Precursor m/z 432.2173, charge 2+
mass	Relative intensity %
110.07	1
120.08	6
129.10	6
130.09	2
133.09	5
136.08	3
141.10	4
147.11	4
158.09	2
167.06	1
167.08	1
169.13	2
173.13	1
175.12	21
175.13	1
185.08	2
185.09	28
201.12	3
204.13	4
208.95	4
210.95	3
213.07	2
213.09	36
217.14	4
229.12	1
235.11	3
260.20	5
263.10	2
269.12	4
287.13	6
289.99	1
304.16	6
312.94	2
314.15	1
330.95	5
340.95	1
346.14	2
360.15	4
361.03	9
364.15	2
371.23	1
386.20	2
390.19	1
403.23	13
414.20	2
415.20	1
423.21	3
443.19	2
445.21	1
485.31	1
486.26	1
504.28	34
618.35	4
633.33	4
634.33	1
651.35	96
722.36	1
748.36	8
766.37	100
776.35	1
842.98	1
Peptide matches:
1) PDFTVER 0.99
Mods: none
Elemental formula: C38H58N10O13
Calculated mass: 862.4185 Da
Stretches of unproven order: none
Ion assignments: 766.37 is y6; 651.35 is y5; 213.09 is b2; 504.28 is y4; 185.09 is a2; 175.12 is y1; 403.23 is y3; 748.36 is y6-18; 287.13 is y2-17; 304.16 is y2; 120.08 is F immonium; 633.33 is y5-18; 360.15 is b3; 235.11 is internal DF-28; 201.12 is internal TV; 423.21 is parent-18(2+); 364.15 is internal DFT; 158.09 is y1-17; 263.10 is internal DF; 386.20 is y3-17; 346.14 is internal DFT-18; 443.19 is b4-18; 486.26 is y4-18; 173.13 is internal TV-28; 229.12 is internal VE

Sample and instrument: The sample analysed here came from Homo sapiens. MS/MS fragmentation: HCD.